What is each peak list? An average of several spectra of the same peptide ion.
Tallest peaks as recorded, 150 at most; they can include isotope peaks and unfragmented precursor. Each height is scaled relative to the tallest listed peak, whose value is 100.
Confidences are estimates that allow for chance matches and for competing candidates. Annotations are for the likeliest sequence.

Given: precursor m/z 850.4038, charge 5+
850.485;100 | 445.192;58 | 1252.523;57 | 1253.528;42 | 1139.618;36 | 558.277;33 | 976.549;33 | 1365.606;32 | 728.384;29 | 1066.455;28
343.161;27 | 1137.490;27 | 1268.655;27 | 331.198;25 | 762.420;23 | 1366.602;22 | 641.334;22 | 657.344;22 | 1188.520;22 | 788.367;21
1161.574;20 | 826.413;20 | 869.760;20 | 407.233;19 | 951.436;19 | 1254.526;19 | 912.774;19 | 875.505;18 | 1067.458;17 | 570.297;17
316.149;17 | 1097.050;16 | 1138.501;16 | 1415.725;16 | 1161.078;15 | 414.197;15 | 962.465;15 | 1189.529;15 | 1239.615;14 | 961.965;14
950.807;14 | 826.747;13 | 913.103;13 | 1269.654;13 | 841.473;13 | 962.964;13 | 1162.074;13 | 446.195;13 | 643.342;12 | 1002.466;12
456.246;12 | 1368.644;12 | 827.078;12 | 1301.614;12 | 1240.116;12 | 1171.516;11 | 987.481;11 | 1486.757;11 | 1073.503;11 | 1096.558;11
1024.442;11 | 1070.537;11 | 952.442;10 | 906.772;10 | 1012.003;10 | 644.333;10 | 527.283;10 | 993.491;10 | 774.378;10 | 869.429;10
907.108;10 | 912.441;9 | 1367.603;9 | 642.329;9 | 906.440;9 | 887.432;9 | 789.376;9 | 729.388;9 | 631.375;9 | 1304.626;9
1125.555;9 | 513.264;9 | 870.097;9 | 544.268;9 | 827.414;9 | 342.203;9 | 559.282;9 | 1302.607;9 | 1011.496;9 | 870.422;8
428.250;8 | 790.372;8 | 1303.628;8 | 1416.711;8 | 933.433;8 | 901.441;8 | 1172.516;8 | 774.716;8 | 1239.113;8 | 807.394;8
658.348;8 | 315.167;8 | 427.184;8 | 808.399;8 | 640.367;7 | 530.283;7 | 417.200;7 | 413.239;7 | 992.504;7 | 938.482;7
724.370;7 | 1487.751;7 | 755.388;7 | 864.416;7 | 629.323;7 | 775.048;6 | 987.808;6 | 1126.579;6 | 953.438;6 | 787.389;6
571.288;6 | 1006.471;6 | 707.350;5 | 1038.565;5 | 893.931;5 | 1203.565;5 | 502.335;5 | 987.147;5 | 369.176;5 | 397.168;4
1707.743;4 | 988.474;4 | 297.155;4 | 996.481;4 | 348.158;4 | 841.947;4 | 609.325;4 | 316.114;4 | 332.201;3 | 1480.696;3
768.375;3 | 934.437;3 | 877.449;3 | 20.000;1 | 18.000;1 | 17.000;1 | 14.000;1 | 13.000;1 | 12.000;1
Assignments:
- 331.198: y(3)
- 893.931: y(15)²⁺
- 1097.050: y(19)²⁺
- 1239.615: y(22)²⁺
- 869.760: y(23)³⁺
- 1368.644: y(24)²⁺
- 912.774: y(24)³⁺
- 993.491: y(26)³⁺
- 315.167: b(3)
- 428.250: b(4)
- 644.333: b(6)
- 807.394: b(7)
- 864.416: b(8)
- 1024.442: b(9)
- 1171.516: b(10)
- 1480.696: y(26)-H2O²⁺
- 297.155: b(3)-H2O
- 332.201: y(3) iso1
- 808.399: b(7) iso1
- 870.097: y(23)³⁺ iso1
- 870.422: y(23)³⁺ iso2
- 913.103: y(24)³⁺ iso1
- 1172.516: b(10) iso1
- 1240.116: y(22)²⁺ iso1
Likeliest peptide: VTNLTDYGC[+57.0215]FVEIEEGVEGLVHVSEMDWTNKN[+0.9840]IHPSK - low, 55%; or VTNLTDYGC[+57.0215]FVEIEEGVEGLVHVSEMDWTN[+0.9840]KNIHPSK - very low, 35%
Localization is not certain.
Protein match: Small ribosomal subunit protein bS1 (rpsA, P0AG67)
Protein positions: 284-320

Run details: The sample was obtained from Escherichia coli. For these spectra the fragmentation method was HCD.